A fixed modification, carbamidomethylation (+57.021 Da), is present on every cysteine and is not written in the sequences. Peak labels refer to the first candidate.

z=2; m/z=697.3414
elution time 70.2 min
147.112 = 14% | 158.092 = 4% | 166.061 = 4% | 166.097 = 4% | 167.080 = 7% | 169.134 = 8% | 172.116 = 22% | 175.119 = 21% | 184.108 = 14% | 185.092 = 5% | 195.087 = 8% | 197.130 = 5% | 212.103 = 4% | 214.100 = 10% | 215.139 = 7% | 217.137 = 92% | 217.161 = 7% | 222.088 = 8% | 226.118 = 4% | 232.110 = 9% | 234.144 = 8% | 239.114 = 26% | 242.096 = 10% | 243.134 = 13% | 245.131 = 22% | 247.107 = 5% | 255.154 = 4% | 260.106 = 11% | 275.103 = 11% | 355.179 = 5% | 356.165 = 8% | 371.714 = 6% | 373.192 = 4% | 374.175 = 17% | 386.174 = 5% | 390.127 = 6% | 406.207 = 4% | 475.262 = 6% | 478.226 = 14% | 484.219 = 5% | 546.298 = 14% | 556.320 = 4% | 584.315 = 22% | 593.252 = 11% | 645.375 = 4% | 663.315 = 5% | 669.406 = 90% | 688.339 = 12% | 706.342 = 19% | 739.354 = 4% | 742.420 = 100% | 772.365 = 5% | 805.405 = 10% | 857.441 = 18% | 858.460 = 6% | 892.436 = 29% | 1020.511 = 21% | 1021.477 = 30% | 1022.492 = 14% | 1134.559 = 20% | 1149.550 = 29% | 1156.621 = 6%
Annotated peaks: y1-NH3+ at 158.092, PV-CO internal at 169.134, y1+ at 175.119, PV internal at 197.130, IE-CO internal at 215.139, a2+ at 217.137, IE internal at 243.134, b2+ at 245.131, b3-H2O+ at 356.165, y8++ at 371.714, b3+ at 374.175, y5+ at 475.262, y6+ at 546.298, parent-H2O++ at 688.339, y8+ at 742.420, y9+ at 857.441, y10+ at 1020.511, y11+ at 1149.550
Proposed sequence: MIEYDPVAAASAR (almost certain, 99%)
Mass error: -1.8 ppm; Matched intensity: 44%; From protein: Type IV pilus assembly protein PilB (pilB, Q1LIP6); Location: 155-167; Taxon: Cupriavidus metallidurans; Observed mass: 1392.668 Da; Residues the ladder does not order: M1-I2, P6-V7, A9-A12
Likely co-fragmented peptide: QMIESVLDESSR/2 at m/z 697.33, with b2+ at 260.106, b3+ at 373.192, y4+ at 478.226, y5+ at 593.252, y7+ at 805.405, y8+ at 892.436, y9+ at 1021.477, y10+ at 1134.559

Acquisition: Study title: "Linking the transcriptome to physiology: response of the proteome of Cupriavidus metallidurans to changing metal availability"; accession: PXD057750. The sample comes from Cupriavidus metallidurans CH34. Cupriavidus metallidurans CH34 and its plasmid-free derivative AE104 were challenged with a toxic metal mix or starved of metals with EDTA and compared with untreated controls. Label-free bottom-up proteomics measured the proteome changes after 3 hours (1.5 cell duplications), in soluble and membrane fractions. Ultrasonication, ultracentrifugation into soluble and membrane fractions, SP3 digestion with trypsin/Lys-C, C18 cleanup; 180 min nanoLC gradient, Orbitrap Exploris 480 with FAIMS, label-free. The protein sample was treated with trypsin for digestion. Spectra were recorded on Orbitrap Exploris 480 using HCD fragmentation.